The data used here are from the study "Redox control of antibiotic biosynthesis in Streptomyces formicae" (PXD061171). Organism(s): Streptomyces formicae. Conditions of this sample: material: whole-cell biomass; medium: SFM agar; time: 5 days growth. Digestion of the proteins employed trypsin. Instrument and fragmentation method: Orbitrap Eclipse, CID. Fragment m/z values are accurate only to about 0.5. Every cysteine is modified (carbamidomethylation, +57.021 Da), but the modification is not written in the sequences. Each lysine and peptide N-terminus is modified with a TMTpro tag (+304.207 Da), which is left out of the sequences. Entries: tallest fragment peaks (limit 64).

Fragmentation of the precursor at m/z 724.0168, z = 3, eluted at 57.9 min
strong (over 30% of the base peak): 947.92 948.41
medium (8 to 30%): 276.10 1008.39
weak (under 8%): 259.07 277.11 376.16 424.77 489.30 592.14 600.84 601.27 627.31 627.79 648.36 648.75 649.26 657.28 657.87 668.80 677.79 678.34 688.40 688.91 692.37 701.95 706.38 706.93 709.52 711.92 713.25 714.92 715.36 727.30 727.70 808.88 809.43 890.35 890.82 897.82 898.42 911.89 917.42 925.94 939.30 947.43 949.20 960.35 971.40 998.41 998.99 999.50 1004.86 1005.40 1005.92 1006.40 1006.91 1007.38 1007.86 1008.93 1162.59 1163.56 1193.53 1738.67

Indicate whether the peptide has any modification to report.
No reportable modification.

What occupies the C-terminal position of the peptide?
Arginine, i.e. R.

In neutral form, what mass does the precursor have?
2169.029 Da [(m/z − 1.00728) × 3].

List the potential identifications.
AGGSRDEFETVYYDTR (99%)

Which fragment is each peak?
b(14)^2 947.92
y(2) 276.10
b(12)^2 808.88
b(11)^2 727.30
b(9)^2 627.79
b(5)-H2O 715.36
b(10)^2 677.79
b(6)^2 424.77
b(1) 376.16
b(7)^2 489.30
y(9) 1193.53

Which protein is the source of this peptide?
Endonuclease/exonuclease/phosphatase domain-containing protein (KY5_0895, A0A291Q320), residues 90 to 105.